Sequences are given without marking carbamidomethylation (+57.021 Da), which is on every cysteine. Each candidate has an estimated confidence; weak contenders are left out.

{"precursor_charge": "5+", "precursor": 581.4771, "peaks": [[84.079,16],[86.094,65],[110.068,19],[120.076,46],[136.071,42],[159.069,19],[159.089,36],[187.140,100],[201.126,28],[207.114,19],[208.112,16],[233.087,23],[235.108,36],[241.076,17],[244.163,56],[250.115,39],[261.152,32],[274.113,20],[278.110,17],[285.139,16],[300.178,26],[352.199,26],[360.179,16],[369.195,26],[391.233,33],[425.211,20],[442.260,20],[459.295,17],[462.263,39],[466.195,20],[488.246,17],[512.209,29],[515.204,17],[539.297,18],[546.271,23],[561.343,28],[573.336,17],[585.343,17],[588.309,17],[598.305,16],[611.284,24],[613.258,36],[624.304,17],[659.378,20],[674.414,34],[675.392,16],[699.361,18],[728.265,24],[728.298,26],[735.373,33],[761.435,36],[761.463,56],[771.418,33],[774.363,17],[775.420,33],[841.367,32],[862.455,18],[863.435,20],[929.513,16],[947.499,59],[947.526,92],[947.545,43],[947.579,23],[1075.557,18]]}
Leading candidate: AYNYVAQEVDDYHAFQTLTHIYNK (low)
Neutral mass: 2902.349 Da
Ion assignments:
- 86.09: immonium L/I
- 110.07: immonium H
- 207.11: a2
- 235.11: b2
- 261.15: y2
- 512.21: b4
- 611.28: b5
- 775.42: y6

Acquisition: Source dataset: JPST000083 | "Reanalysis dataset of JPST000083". Sampled organism(s): Homo sapiens. Deep proteome profiling of a human induced pluripotent stem cell line by single-shot LC-MS/MS on a two-meter monolithic silica C18 capillary column without prefractionation. there are no experimental groups. Sample details: strain: 414C2 induced pluripotent stem cell line; material: cells. Digestion enzyme: trypsin. The experiment used TripleTOF 5600 as its mass spectrometer.